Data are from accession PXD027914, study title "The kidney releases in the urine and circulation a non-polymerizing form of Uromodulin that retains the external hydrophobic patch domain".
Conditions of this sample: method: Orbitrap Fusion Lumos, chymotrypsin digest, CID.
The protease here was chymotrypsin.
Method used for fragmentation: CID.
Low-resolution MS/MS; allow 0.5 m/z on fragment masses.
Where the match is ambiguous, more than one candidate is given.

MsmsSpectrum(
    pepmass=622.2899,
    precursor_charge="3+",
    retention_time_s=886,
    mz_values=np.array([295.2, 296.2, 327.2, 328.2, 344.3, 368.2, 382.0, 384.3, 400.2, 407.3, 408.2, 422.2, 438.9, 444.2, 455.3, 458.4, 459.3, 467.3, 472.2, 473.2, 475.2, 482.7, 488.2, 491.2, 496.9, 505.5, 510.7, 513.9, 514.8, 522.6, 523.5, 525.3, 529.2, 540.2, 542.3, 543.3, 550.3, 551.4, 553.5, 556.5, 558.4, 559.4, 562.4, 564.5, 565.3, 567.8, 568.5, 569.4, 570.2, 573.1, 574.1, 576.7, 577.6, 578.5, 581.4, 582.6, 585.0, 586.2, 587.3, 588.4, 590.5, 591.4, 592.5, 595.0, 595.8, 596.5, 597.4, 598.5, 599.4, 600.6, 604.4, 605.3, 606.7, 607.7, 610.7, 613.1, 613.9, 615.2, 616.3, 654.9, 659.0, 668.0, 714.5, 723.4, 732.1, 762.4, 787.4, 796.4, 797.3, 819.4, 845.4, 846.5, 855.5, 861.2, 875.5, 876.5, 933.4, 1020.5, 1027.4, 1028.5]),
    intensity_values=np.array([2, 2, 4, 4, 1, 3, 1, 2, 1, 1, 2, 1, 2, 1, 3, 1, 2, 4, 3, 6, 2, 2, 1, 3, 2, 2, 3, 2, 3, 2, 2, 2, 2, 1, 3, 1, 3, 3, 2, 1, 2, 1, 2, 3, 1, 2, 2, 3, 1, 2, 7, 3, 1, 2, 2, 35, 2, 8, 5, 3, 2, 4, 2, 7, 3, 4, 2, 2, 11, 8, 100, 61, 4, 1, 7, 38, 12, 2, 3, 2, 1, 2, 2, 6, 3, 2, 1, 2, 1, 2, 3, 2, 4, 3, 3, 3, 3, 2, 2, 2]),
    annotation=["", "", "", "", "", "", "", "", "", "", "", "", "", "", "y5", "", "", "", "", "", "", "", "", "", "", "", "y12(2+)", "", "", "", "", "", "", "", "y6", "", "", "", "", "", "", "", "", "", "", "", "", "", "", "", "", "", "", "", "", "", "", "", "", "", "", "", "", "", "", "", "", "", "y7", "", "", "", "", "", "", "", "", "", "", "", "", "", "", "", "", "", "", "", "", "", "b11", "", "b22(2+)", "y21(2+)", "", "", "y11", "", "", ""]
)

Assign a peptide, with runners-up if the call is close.
GSGGGSKGGSISGGGYGSGGGKH
How sure: near certain, 99%

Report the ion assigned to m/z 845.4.
The peak at m/z 845.4 is the ion b11, which here means the first 11 residues (GSGGGSKGGSI), charge 1+.